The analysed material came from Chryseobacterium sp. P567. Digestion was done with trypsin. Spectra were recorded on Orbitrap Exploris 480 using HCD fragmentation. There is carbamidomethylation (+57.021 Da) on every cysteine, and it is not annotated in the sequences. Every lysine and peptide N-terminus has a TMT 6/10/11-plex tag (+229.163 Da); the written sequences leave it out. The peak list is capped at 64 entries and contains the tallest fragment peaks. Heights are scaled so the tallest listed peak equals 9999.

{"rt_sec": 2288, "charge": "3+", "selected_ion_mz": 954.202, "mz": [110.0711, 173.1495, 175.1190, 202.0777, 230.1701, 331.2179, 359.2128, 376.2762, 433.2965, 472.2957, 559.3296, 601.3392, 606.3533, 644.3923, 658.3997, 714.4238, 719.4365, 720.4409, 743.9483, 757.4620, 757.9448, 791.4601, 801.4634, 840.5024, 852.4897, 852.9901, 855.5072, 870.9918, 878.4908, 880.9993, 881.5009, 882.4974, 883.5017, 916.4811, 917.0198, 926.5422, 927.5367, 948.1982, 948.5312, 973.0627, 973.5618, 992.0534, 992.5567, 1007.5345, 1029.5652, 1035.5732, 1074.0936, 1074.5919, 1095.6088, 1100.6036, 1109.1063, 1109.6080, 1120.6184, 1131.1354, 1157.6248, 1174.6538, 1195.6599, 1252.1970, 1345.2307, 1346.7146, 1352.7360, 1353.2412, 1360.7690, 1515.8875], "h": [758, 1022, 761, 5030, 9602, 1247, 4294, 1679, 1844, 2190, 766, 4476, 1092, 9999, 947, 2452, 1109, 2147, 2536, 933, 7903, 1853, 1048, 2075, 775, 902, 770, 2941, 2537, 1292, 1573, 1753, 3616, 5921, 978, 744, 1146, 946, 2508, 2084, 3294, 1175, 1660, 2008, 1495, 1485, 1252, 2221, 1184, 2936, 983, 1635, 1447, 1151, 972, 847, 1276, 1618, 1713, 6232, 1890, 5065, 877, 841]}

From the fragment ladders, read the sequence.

The 3+ precursor ion, m/z 954.202, has neutral mass 2859.584 Da.

The y-ion series, read from the C-terminus, with a start of 19.018 (water plus a proton):
y1 376.2762: +357.2584 = K(+229.16)
y2 433.2965: +57.0203 = G
y4 644.3923: +211.0958 = a gap, perhaps N + P
y5 791.4601: +147.0678 = F
y6 878.4908: +87.0307 = S
y7 1007.5345: +129.0437 = E
y8 1120.6184: +113.0839 = L/I
y10 1346.7146: +226.0962 = a gap, perhaps E + P
Mass difference, last y ion to MH+: 1513.88 = a stretch that the mass alone does not identify

Series: b; read from: N-terminus; start: a proton (1.007):
b1 359.2128: +358.2055 = E with the terminal +229.16
b2 472.2957: +113.0829 = L/I
b3 601.3392: +129.0435 = E
b4 714.4238: +113.0846 = L/I
b6 916.4811: +202.0573 = a gap, perhaps D + S
b7 1029.5652: +113.0841 = L/I
b8 1100.6036: +71.0384 = A
b9 1157.6248: +57.0212 = G

The complement of y 1346.7146 lies 357.26 from b 1157.6248: K(+229.16)

These singly charged ions give only part of the sequence: ELEL[202.0573 Da]LAGK[226.0962 Da]LESF[211.0958 Da]GK. L = Leu or Ile.

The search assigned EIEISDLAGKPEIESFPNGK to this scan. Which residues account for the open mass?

202.0573: SD, 202.059 by calculation
226.0962: PE, 226.095 by calculation
211.0958: PN, 211.096 by calculation
The peptide's calculated mass is 2859.584 Da.

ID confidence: 99%
What each peak is:
644.3923: y4
230.1701: whole tag
757.9448: b10 2+
1346.7146: y10
916.4811: b6
601.3392: b3
359.2128: b1
973.5618: y14 2+ isotope
870.9918: b12 2+
1100.6036: b8
878.4908: y6
948.5312: prec-NH3 3+
714.4238: b4
1074.5919: y16 2+ isotope
472.2957: b2
973.0627: y14 2+
1007.5345: y7
791.4601: y5
433.2965: y2
376.2762: y1
992.5567: b14 2+ isotope
1109.6080: b16 2+ isotope
881.5009: y12 2+ isotope
1029.5652: b7
1035.5732: b15 2+
1120.6184: y8
880.9993: y12 2+
1074.0936: y16 2+
331.2179: a1
992.0534: b14 2+
927.5367: b13 2+
1109.1063: b16 2+
1157.6248: b9
948.1982: prec-H2O 3+
852.9901: y11 2+ isotope
852.4897: y11 2+